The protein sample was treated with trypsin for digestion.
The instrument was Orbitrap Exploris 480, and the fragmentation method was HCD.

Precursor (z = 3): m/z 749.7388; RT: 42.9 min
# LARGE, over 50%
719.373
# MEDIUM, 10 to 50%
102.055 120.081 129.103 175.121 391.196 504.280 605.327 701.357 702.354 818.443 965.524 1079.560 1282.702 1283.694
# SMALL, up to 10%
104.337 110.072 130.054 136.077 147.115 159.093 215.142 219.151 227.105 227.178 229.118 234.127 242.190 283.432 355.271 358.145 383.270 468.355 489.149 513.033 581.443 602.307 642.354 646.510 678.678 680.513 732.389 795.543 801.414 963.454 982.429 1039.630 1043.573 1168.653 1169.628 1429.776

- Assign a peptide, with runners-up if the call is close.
  IKLLLVDDEENFVNTLSER
P(correct): 0.98

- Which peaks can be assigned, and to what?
  102.055 = immonium E, 120.081 = immonium F, 175.121 = y1, 215.142 = internal TL, 227.178 = internal LL, 242.190 = b2, 355.271 = b3, 391.196 = y3, 468.355 = b4, 489.149 = internal DDEE, 504.280 = y4, 581.443 = b5, 605.327 = y5, 680.513 = b6, 701.357 = y6-H2O, 702.354 = y6-NH3, 719.373 = y6, 795.543 = b7, 801.414 = y7-NH3, 818.443 = y7, 965.524 = y8, 1079.560 = y9, 1168.653 = b10, 1282.702 = b11, 1429.776 = b12